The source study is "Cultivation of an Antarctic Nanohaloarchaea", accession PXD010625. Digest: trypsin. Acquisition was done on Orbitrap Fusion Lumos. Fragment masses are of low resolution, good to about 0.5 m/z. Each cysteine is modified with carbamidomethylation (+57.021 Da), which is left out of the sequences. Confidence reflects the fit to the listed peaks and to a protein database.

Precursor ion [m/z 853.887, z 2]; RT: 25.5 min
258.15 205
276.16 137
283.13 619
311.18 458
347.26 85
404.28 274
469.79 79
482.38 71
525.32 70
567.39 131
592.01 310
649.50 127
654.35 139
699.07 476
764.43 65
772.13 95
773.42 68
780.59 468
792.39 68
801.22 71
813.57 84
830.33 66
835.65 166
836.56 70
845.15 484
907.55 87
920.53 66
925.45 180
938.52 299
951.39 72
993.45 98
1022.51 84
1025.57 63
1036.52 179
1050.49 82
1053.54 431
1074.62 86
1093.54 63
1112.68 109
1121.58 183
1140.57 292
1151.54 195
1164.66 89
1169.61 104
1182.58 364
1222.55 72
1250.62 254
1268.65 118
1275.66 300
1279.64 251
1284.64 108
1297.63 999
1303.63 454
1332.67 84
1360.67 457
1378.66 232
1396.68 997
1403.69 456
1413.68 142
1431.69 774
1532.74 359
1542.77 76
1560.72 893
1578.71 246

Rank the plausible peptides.
FYVDEDRQSYGAEK (prob. 99%)

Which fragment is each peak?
{"1297.63": "y11", "1396.68": "y12", "1560.72": "b13", "1431.69": "b12", "283.13": "a2", "845.15": "parent-H2O++", "699.07": "y12++", "780.59": "y13++", "311.18": "b2", "1360.67": "b11", "1303.63": "b10", "1053.54": "y9", "1182.58": "y10", "592.01": "y10++", "938.52": "y8", "1140.57": "b9", "404.28": "y4", "1279.64": "y11-H2O", "1378.66": "y12-H2O", "258.15": "y2-H2O", "925.45": "b7", "1036.52": "b8-NH3 or y9-NH3", "1413.68": "b12-H2O", "654.35": "b5 or y6", "276.16": "y2", "567.39": "y5", "649.50": "y11++", "1164.66": "y10-H2O", "347.26": "y3", "1332.67": "a11", "469.79": "y8++", "525.32": "b4", "920.53": "y8-H2O", "764.43": "y7-H2O", "1025.57": "a8"}

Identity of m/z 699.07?
m/z 699.07 corresponds to y12++, i.e. the last 12 residues (VDEDRQSYGAEK), charge 2+.